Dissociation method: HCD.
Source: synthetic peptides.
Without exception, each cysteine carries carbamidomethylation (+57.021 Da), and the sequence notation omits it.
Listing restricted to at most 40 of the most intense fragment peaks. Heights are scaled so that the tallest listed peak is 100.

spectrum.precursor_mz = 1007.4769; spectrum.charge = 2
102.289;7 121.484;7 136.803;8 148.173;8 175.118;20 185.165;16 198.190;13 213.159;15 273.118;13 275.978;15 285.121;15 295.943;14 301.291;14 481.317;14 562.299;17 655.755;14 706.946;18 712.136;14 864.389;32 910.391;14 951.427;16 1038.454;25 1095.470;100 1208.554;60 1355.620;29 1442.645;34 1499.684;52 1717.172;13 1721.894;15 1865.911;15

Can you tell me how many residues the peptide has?
A total of 20 residues.

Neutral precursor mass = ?
2012.939 Da, calculated as (m/z − 1.00728) × 2.

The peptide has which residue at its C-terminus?
R = arginine.

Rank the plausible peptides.
IVSSQGSFLGSSPSGTMTDR
Match probability: 99%

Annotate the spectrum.
y1 at 175.118; a2 at 185.165; b2 at 213.159; y2-17 at 273.118; y8 at 864.389; y9 at 951.427; y10 at 1038.454; y11 at 1095.470; y12 at 1208.554; y13 at 1355.620; y14 at 1442.645; y15 at 1499.684

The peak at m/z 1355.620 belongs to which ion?
Ion: y13. m/z: 1355.620. Corresponds to the last 13 residues (FLGSSPSGTMTDR), charge 1+.